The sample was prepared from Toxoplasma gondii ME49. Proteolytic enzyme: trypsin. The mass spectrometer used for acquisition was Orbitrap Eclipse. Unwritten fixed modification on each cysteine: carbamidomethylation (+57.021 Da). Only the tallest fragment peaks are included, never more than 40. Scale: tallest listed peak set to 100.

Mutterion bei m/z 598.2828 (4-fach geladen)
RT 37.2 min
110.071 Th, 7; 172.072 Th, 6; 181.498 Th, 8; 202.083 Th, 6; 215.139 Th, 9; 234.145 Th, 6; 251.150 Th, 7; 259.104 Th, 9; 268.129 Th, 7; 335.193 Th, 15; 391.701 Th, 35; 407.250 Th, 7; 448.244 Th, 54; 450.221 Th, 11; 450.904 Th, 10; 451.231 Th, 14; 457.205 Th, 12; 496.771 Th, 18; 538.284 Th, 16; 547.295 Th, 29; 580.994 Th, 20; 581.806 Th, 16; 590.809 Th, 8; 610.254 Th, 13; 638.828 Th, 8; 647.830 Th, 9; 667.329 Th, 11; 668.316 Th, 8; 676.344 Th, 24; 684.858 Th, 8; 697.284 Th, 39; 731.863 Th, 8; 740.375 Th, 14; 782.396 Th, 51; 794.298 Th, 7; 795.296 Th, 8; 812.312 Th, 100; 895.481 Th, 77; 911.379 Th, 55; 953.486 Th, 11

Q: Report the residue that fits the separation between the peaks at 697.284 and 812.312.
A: The match is aspartate (D): gap 115.028, residue mass 115.027.

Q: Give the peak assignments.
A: 234.145 (y2), 335.193 (y3), 450.221 (y4), 610.254 (y5), 697.284 (y6), 812.312 (y7), 911.379 (y8), 251.150 (b2), 407.250 (b3), 782.396 (b6), 391.701 (b6^2), 895.481 (b7), 448.244 (b7^2), 496.771 (b8^2), 547.295 (b9^2), 590.809 (b10^2), 647.830 (b11^2), 676.344 (b12^2), 451.231 (b12^3), 740.375 (b13^2), 794.298 (y7-H2O), 538.284 (b9-H2O^2), 581.806 (b10-H2O^2), 638.828 (b11-H2O^2), 731.863 (b13-NH3^2), 172.072 (internal NG), 202.083 (internal SN), 259.104 (internal SNG), 457.205 (internal PTSNG), 110.071 (imm. H)

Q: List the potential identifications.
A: HLRPYDIPTSNGQVDSCDTSK
Probability: 99%
Close rivals: none

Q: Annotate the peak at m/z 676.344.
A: That's b12^2 at m/z 676.344, in other words the first 12 residues (HLRPYDIPTSNG), charge 2+.